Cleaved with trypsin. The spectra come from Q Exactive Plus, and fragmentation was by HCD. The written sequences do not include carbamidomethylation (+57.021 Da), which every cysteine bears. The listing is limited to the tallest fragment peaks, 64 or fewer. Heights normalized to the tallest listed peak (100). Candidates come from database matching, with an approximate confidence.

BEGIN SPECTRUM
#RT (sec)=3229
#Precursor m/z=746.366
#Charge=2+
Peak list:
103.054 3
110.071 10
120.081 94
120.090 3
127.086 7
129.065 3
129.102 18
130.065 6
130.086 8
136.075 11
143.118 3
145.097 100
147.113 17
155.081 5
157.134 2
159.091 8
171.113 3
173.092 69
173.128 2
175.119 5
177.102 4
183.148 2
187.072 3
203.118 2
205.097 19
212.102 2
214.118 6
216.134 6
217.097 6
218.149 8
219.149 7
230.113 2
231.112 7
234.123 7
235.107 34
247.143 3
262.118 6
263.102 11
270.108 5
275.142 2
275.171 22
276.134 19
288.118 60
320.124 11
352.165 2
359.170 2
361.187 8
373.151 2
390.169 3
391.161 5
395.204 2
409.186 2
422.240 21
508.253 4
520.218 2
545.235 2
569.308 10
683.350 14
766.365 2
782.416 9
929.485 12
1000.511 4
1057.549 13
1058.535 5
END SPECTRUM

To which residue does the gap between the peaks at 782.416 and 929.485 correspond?
The distance between the peaks is 147.069, which fits the residue mass of phenylalanine (F), 147.068.

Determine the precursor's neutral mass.
Evaluating 2 × (m/z − 1.00728) gives 1490.717 Da.

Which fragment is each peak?
147.113  y1 +K
218.149  y2 +A
275.171  y3 +G
422.240  y4 +F
569.308  y5 +F
683.350  y6 +N
782.416  y7 +V
929.485  y8 +F
1000.511  y9 +A
1057.549  y10 +G
173.092  b2 +TA
288.118  b3 +D
129.102  y1-H2O
130.086  y1-NH3
155.081  b2-H2O
270.108  b3-H2O
545.235  b6-H2O
145.097  a2
129.065  int GA
177.102  int FG-CO
187.072  int AD
205.097  int FG
214.118  int VN
219.149  int FV-CO
234.123  int NF-CO
235.107  int DF-CO
247.143  int FV
262.118  int NF
263.102  int DF
276.134  int FGA
320.124  int DFG
352.165  int FFG
361.187  int FVN
391.161  int ADFG
409.186  int NFF
508.253  int FVNF
120.081  imm F

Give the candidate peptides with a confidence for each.
TADFGAFVNFFGAK - firm

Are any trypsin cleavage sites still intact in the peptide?
There are none.

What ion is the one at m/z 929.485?
The peak at m/z 929.485 is y8: the last 8 residues (FVNFFGAK), charge 1+.

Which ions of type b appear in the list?
b2 and b3.